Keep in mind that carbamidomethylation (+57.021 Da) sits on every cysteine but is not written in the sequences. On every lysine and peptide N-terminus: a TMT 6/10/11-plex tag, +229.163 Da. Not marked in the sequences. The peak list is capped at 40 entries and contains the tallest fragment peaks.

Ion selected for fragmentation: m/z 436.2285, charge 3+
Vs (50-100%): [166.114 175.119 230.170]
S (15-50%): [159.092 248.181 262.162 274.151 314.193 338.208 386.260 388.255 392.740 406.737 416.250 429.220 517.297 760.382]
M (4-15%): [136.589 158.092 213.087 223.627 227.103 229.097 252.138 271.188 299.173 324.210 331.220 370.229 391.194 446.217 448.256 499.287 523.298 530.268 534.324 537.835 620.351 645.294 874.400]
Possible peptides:
1. WTQDTDRR (0.99)
Theoretical neutral mass: 1305.6629 Da
Matched intensity: 63%
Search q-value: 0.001
Source protein: Beta-glucuronidase (Gusb, P06760)
Taxon: Rattus norvegicus
Observed mass: 1305.664 Da
Order not shown by the fragments: Q3-D4
Assigned peaks: {"175.12": "y1 +R", "331.22": "y2 +R", "166.11": "y2^2", "223.63": "y3^2 +D", "274.15": "y4^2 +T", "446.22": "y7^2 +TQD", "416.25": "b1 +W", "517.30": "b2 +T", "760.38": "b4 +QD", "158.09": "y1-NH3", "314.19": "y2-NH3", "429.22": "y3-NH3", "530.27": "y4-NH3", "645.29": "y5-NH3", "874.40": "y7-NH3", "499.29": "b2-H2O", "388.26": "a1", "159.09": "Imm-W", "230.17": "cleaved tag"}

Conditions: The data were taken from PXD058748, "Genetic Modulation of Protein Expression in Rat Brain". The specimen is from Rattus norvegicus. Sample details: material: whole brain. Enzyme used for proteolysis: trypsin. The spectra come from Orbitrap Fusion, and fragmentation was by HCD.